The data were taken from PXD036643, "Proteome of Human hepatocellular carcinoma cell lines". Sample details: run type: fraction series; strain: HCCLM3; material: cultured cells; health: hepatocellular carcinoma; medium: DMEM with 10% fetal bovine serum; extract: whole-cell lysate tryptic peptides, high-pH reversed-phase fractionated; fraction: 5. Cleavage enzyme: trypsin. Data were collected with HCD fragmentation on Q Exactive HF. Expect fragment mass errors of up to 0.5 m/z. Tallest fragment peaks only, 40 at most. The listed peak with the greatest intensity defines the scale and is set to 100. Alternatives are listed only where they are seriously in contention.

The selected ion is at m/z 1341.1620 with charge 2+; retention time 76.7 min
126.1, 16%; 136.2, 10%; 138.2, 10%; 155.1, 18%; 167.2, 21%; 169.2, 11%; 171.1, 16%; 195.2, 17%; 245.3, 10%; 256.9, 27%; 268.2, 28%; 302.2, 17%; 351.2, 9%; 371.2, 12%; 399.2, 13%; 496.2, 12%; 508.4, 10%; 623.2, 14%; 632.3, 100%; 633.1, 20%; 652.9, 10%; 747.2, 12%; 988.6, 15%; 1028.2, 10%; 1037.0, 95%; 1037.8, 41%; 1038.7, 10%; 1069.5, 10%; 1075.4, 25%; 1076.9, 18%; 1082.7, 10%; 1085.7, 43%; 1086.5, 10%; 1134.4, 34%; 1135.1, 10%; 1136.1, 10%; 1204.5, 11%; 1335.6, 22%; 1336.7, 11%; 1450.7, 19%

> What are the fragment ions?
- b2, 171.1
- b3, 302.2
- y6, 632.3
- y6 isotope, 633.1
- y7, 747.2
- y9 or y18^2+, 988.6
- y19^2+, 1037.0
- y10, 1075.4
- y20^2+, 1085.7
- y21^2+, 1134.4
- y11, 1204.5
- y12, 1335.6
- y12 isotope, 1336.7
- y13, 1450.7

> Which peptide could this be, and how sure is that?
1. GLMLPPPPALEDDMESQLDGSLISR, probability 0.99

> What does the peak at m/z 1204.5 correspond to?
m/z 1204.5, ion y11, the last 11 residues (ESQLDGSLISR), charge 1+.